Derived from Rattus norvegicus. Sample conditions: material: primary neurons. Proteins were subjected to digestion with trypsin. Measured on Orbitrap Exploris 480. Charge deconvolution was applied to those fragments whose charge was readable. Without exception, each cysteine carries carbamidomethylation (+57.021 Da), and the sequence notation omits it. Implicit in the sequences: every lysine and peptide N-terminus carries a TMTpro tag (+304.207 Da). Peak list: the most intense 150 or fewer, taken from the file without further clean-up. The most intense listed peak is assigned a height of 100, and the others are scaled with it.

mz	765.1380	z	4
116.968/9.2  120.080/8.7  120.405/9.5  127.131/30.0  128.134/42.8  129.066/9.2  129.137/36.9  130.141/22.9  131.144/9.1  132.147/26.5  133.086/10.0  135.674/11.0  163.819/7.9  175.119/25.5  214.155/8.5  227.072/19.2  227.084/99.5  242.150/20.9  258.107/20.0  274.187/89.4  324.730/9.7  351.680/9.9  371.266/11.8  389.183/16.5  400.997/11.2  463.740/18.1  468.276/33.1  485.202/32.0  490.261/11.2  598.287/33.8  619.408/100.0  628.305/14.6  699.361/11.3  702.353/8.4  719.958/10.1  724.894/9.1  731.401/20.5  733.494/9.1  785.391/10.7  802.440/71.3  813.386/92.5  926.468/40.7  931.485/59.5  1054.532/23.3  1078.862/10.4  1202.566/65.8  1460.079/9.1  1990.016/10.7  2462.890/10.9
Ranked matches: {"YCGQLQM[Oxidation]IQEQISNLEAQITDVR": "firm"}
Molecular formula: C123[13C]7H214N34[15N]2O44S2
Intensity explained: 56%
Bonds covered: 11 of 22
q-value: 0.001
Protein: Keratin, type I cytoskeletal 9 (KRT9, P35527)
Protein positions: 405-427
Organism: Homo sapiens
Ions assigned: 175.119 (y1 +R) | 274.187 (y2 +V) | 490.261 (y4 +TD) | 731.401 (y6 +QI) | 802.440 (y7 +A) | 931.485 (y8 +E) | 468.276 (b1 +Y) | 628.305 (b2 +C) | 813.386 (b4 +GQ) | 926.468 (b5 +L) | 1054.532 (b6 +Q) | 785.391 (a4) | 214.155 (int(QL-CO)) | 242.150 (int(QL)) | 258.107 (int(QE)) | 389.183 (int(LQM[Oxidation])) | 127.131 (reporter ion) | 128.134 (reporter ion) | 129.137 (reporter ion) | 130.141 (reporter ion) | 131.144 (reporter ion) | 132.147 (reporter ion)